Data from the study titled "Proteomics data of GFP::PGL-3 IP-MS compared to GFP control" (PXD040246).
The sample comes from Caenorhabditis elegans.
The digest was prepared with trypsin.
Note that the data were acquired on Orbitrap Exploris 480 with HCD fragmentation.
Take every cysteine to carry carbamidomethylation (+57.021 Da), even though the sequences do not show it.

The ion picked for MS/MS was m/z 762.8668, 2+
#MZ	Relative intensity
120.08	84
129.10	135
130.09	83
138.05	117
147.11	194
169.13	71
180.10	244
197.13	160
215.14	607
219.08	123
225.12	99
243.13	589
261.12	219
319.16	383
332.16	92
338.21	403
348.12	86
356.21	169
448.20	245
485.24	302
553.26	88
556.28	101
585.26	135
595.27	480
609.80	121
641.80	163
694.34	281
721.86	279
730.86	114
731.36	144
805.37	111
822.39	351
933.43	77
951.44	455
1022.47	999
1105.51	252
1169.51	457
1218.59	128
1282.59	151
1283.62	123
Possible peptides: {"ELLM(ox)AEQVFEGDK": "99%"}
Mods: oxidation on M4
Monoisotopic mass: 1523.7178 Da
Matched intensity: 89%
Bonds covered: 10 of 12
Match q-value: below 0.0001
Protein match: Structural maintenance of chromosomes protein 1 (him-1, O01789)
Location: 402-414
Observed mass: 1523.719 Da
Order not shown by the fragments: E1-L2, G11-D12
Fragment matches: 120.08: Imm-F, 129.10: y1-H2O, 130.09: y1-NH3, 147.11: y1, 215.14: a2, 219.08: int M(ox)A, 225.12: b2-H2O, 243.13: b2, 261.12: int LM(ox), 319.16: y3, 332.16: int LM(ox)A, 338.21: b3-H2O, 348.12: int M(ox)AE, 356.21: b3, 448.20: y4, 485.24: b4-H2O, 553.26: y10-CH4SO^2, 556.28: b5-H2O, 585.26: y10^2, 595.27: y5, 609.80: y11-CH4SO^2, 641.80: y11^2, 694.34: y6, 730.86: precursor-CH4SO^2, 731.36: precursor-CH4SO^2 M+1, 805.37: y7-NH3, 822.39: y7, 933.43: y8-H2O, 951.44: y8, 1022.47: y9, 1105.51: y10-CH4SO, 1169.51: y10, 1218.59: y11-CH4SO, 1282.59: y11